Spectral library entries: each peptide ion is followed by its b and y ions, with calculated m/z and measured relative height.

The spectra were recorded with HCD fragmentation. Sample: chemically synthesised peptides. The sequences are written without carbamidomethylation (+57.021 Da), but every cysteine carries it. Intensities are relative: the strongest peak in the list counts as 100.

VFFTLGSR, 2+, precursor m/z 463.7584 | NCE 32
#1 175.119 [5] y1
#2 247.144 [20] b2
#3 262.151 [1] y2
#4 319.172 [13] y3
#5 394.213 [1] b3
#6 432.257 [17] y4
#7 533.304 [38] y5
#8 680.373 [100] y6
#9 827.441 [20] y7

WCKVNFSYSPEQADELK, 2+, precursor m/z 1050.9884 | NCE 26
#1 147.113 [7] y1
#2 260.197 [21] y2
#3 347.117 [72] b2
#4 389.239 [19] y3
#5 475.212 [30] b3
#6 504.266 [7] y4
#7 574.281 [90] b4
#8 575.304 [43] y5
#9 688.324 [45] b5
#10 703.362 [21] y6
#11 835.392 [46] b6
#12 877.933 [82] y15 2+
#13 922.424 [28] b7
#14 929.457 [94] y8
#15 957.949 [30] y16 2+
#16 977.936 [7] b16 2+
#17 1016.490 [100] y9
#18 1085.487 [36] b8
#19 1172.519 [36] b9
#20 1179.553 [48] y10
#21 1266.585 [85] y11
#22 1413.653 [34] y12
#23 1527.696 [60] y13
#24 1626.765 [25] y14

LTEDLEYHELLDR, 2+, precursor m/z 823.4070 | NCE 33
#1 175.119 [61] y1
#2 215.139 [35] b2
#3 290.146 [15] y2
#4 344.182 [4] b3
#5 391.711 [10] y6 2+
#6 403.230 [17] y3
#7 459.209 [43] b4
#8 473.243 [13] y7 2+
#9 516.314 [35] y4
#10 537.764 [7] y8 2+
#11 572.293 [7] b5
#12 594.306 [30] y9 2+
#13 645.357 [46] y5
#14 651.820 [22] y10 2+
#15 701.335 [6] b6
#16 716.341 [34] y11 2+
#17 766.865 [45] y12 2+
#18 782.416 [89] y6
#19 864.399 [2] b7
#20 945.479 [100] y7
#21 1001.457 [7] b8
#22 1074.521 [75] y8
#23 1130.500 [9] b9
#24 1187.605 [30] y9
#25 1243.584 [5] b10
#26 1302.632 [31] y10
#27 1356.668 [2] b11
#28 1431.675 [28] y11
#29 1471.695 [5] b12
#30 1532.723 [5] y12

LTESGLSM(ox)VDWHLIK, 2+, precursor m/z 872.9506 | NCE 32
#1 147.113 [55] y1
#2 215.139 [62] b2
#3 260.197 [46] y2
#4 373.281 [37] y3
#5 431.214 [11] b4
#6 488.235 [27] b5
#7 510.340 [64] y4
#8 572.795 [14] y9 2+
#9 657.847 [12] y11 2+
#10 696.419 [87] y5
#11 701.363 [20] y12 2+
#12 811.446 [58] y6
#13 816.409 [14] y14 2+
#14 910.515 [54] y7
#15 934.455 [17] b9
#16 1057.550 [36] y8
#17 1144.582 [100] y9
#18 1314.688 [34] y11
#19 1401.719 [39] y12
#20 1530.762 [12] y13

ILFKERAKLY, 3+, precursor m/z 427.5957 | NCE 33
#1 182.081 [47] y1
#2 227.175 [14] b2
#3 295.165 [21] y2
#4 454.272 [35] y7 2+
#5 493.811 [32] b8 2+
#6 527.806 [100] y8 2+
#7 550.353 [2] b9 2+
#8 584.348 [54] y9 2+
#9 650.398 [10] y5
#10 779.441 [51] y6
#11 907.536 [50] y7
#12 986.615 [3] b8
#13 1054.604 [11] y8

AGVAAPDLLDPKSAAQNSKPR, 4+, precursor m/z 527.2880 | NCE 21
#1 228.134 [11] b3
#2 299.171 [8] b4
#3 370.208 [8] b5
#4 395.223 [7] y11 3+
#5 508.955 [1] y14 3+
#6 579.648 [100] y16 3+
#7 592.331 [6] y11 2+
#8 603.327 [42] y17 3+
#9 627.006 [44] y18 3+
#10 649.844 [2] y12 2+
#11 660.029 [3] y19 3+
#12 679.036 [2] y20 3+
#13 706.386 [3] y13 2+
#14 762.928 [1] y14 2+
#15 820.442 [2] y15 2+
#16 868.968 [6] y16 2+

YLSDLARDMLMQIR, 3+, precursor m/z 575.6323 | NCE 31
#1 175.119 [2] y1
#2 277.155 [7] b2
#3 416.262 [1] y3
#4 547.302 [3] y4
#5 567.300 [3] y9 2+
#6 623.842 [16] y10 2+
#7 660.386 [2] y5
#8 681.355 [6] y11 2+
#9 724.871 [100] y12 2+
#10 781.413 [19] y13 2+
#11 791.427 [1] y6

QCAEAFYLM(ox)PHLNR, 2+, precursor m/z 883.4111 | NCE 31
#1 175.119 [7] y1
#2 289.096 [27] b2
#3 289.162 [21] y2
#4 360.134 [6] b3
#5 402.246 [6] y3
#6 489.176 [6] b4
#7 560.213 [4] b5
#8 636.358 [100] y5
#9 783.393 [26] y6
#10 896.477 [29] y7
#11 1059.540 [34] y8
#12 1206.609 [29] y9
#13 1277.646 [22] y10
#14 1406.688 [14] y11
#15 1477.726 [16] y12

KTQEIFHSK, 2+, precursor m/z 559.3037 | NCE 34
#1 147.113 [39] y1
#2 230.150 [14] b2
#3 234.145 [82] y2
#4 358.208 [2] b3
#5 371.204 [84] y3
#6 442.735 [16] b7 2+
#7 486.251 [18] b8 2+
#8 487.251 [9] b4
#9 495.256 [16] y8 2+
#10 518.272 [52] y4
#11 600.335 [14] b5
#12 631.356 [25] y5
#13 747.404 [34] b6
#14 760.399 [39] y6
#15 884.462 [25] b7
#16 888.457 [41] y7
#17 971.495 [39] b8
#18 989.505 [100] y8

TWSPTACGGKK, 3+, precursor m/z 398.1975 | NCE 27
#1 147.113 [11] y1
#2 275.144 [8] y5 2+
#3 275.208 [2] y2
#4 288.134 [38] b2
#5 310.663 [3] y6 2+
#6 332.229 [3] y3
#7 361.187 [9] y7 2+
#8 375.166 [7] b3
#9 389.251 [20] y4
#10 409.713 [89] y8 2+
#11 453.229 [100] y9 2+
#12 472.219 [1] b4
#13 546.269 [4] y10 2+
#14 549.281 [31] y5
#15 573.267 [2] b5
#16 620.318 [32] y6
#17 721.366 [39] y7
#18 818.419 [12] y8
#19 905.451 [1] y9

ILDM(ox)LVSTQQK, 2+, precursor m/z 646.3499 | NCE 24
#1 147.113 [9] y1
#2 227.175 [37] b2
#3 275.171 [9] y2
#4 342.202 [18] b3
#5 403.230 [9] y3
#6 475.752 [5] y8 2+
#7 489.238 [28] b4
#8 504.278 [19] y4
#9 533.266 [25] y9 2+
#10 589.808 [23] y10 2+
#11 591.310 [100] y5
#12 602.322 [23] b5
#13 690.378 [63] y6
#14 701.390 [26] b6
#15 788.422 [4] b7
#16 803.462 [28] y7
#17 950.498 [16] y8
#18 1017.529 [4] b9
#19 1065.525 [77] y9
#20 1145.587 [4] b10
#21 1178.609 [7] y10

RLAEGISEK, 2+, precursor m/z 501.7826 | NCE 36
#1 147.113 [88] y1
#2 270.192 [3] b2
#3 276.155 [23] y2
#4 341.230 [6] b3
#5 363.187 [44] y3
#6 364.208 [10] b7 2+
#7 470.272 [32] b4
#8 476.271 [2] y4
#9 527.294 [100] b5
#10 533.293 [9] y5
#11 640.378 [65] b6
#12 662.336 [2] y6
#13 727.410 [67] b7
#14 733.373 [2] y7
#15 846.457 [7] y8
#16 856.452 [61] b8

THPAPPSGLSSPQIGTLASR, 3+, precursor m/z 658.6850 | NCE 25
#1 239.114 [18] b2
#2 262.151 [2] y2
#3 333.188 [2] y3
#4 373.185 [3] b8 2+
#5 407.204 [7] b4
#6 429.727 [11] b9 2+
#7 446.272 [6] y4
#8 471.772 [100] y9 2+
#9 473.243 [5] b10 2+
#10 515.288 [13] y10 2+
#11 516.759 [3] b11 2+
#12 547.320 [8] y5
#13 604.341 [44] y6
#14 629.315 [12] b13 2+
#15 685.857 [9] b14 2+
#16 717.425 [23] y7
#17 745.363 [20] b8
#18 784.426 [14] y16 2+
#19 845.484 [7] y8
#20 858.447 [15] b9
#21 868.471 [9] y18 2+
#22 942.537 [61] y9
#23 945.479 [11] b10
#24 1029.569 [11] y10
#25 1032.511 [29] b11
#26 1116.601 [11] y11